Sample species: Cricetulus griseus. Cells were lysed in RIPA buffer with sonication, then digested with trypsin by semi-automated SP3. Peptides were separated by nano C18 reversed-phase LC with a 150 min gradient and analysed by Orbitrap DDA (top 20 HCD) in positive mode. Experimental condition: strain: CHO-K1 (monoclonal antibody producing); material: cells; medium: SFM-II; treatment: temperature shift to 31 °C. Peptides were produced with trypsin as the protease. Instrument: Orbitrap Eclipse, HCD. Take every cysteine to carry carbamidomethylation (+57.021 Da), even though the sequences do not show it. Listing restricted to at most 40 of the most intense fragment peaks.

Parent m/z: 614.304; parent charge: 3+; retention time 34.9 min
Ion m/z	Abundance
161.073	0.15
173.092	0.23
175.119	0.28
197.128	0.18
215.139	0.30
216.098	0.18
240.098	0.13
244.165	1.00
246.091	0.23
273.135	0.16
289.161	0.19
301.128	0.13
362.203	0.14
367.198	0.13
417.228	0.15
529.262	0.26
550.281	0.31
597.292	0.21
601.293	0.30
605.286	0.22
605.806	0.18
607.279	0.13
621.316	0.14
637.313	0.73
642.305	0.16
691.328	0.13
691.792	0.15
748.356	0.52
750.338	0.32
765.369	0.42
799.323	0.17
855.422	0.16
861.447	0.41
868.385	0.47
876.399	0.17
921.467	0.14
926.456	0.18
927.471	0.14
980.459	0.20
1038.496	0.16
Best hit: TANKFEGLSQQSSTGSAK
Match confidence: 90%
Elemental formula: C76H125N23O30
Intensity explained: 36%
Bond coverage: 8 of 17
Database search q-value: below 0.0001
Species: Cricetulus griseus
Stretches of unproven order: T1-A2, N3-E6, S9-Q10, S13-T14, G15-K18
Fragment ions: y(7) = 637.313 | b(7) = 748.356 | y(8) = 765.369 | b(8) = 861.447 | y(6) = 550.281 | b(2) = 173.092 | y(10) = 980.459 | internal GSA = 216.098 | y(9)-NH3 = 876.399 | b(5)-NH3^2 = 273.135 | y(4) = 362.203 | b(6) = 691.328